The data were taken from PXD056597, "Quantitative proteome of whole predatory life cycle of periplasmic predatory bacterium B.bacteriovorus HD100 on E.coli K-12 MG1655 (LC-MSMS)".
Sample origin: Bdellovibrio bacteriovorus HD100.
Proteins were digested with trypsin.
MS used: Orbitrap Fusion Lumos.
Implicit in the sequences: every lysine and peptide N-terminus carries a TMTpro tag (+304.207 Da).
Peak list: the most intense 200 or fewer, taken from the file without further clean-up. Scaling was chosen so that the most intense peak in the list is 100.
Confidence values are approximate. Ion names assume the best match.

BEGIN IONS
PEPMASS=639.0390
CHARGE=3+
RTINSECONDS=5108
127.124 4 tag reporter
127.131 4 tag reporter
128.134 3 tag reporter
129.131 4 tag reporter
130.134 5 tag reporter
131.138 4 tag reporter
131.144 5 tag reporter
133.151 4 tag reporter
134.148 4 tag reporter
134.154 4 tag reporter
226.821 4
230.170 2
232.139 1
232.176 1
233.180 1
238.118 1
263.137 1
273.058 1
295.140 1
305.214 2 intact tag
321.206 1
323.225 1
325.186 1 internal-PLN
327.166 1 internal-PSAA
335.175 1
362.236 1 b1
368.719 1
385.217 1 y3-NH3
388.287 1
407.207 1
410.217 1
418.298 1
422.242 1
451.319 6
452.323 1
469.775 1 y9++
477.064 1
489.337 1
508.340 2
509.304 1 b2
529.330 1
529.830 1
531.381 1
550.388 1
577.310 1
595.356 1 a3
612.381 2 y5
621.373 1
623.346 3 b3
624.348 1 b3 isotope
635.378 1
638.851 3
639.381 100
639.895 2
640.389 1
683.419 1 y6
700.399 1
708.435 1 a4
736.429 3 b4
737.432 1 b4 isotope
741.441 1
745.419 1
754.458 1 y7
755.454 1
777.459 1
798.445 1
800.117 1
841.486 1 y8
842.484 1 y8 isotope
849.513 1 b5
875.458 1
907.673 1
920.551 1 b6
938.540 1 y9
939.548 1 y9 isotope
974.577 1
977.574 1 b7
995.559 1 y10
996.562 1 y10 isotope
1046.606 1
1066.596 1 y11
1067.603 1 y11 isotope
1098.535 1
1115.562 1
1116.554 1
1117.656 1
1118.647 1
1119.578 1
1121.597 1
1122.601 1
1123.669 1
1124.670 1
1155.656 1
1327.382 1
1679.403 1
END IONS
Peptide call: GFNLLAGPSAAPLNIR
Confidence in the match: high, 99%
Mods: only the fixed ones
Matched intensity: 31%
Bond coverage: 11 of 15
Species: Bdellovibrio bacteriovorus